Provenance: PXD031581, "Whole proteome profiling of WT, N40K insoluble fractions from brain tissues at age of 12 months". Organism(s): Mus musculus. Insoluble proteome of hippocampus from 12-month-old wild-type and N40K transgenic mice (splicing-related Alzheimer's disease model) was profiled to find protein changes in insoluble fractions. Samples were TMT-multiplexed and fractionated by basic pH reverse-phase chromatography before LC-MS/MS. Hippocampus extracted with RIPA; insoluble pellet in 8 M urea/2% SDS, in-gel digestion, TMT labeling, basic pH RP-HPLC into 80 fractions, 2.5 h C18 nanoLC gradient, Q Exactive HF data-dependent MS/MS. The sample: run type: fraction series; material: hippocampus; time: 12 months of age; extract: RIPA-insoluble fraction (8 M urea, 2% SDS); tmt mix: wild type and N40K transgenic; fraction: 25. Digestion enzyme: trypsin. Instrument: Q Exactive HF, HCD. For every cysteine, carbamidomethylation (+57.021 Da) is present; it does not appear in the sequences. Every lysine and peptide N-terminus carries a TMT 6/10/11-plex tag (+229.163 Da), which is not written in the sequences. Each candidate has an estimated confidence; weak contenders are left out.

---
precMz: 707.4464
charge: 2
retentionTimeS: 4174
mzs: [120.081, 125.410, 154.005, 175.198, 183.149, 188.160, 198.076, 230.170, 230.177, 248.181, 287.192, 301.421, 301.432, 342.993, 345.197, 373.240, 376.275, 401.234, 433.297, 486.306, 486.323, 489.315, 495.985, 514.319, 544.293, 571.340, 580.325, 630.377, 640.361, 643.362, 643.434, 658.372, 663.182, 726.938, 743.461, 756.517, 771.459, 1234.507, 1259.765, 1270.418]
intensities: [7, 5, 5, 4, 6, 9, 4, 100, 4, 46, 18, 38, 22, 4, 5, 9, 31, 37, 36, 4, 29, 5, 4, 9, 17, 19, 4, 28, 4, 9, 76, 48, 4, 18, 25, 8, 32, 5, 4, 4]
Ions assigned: 230.170: tag ion | 287.192: b1 | 373.240: a2 | 376.275: y1 | 401.234: b2 | 433.297: y2 | 486.323: a3 | 514.319: b3 | 571.340: b4 | 630.377: a5 | 640.361: b5-18 | 643.434: y4 | 658.372: b5 | 743.461: a6 | 756.517: y5 | 771.459: b6
Assignment: GNLGSLPLGK
How sure: high, 99%
Elemental formula: C58[13C]8H114N14[15N]2O17
Theoretical neutral mass: 1412.8757 Da
Mass error: +1.8 ppm
Intensity explained: 68%
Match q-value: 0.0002
Protein match: Triple functional domain protein (Trio, Q0KL02)
Protein's organism: Mus musculus
Stretches of unproven order: P7-L8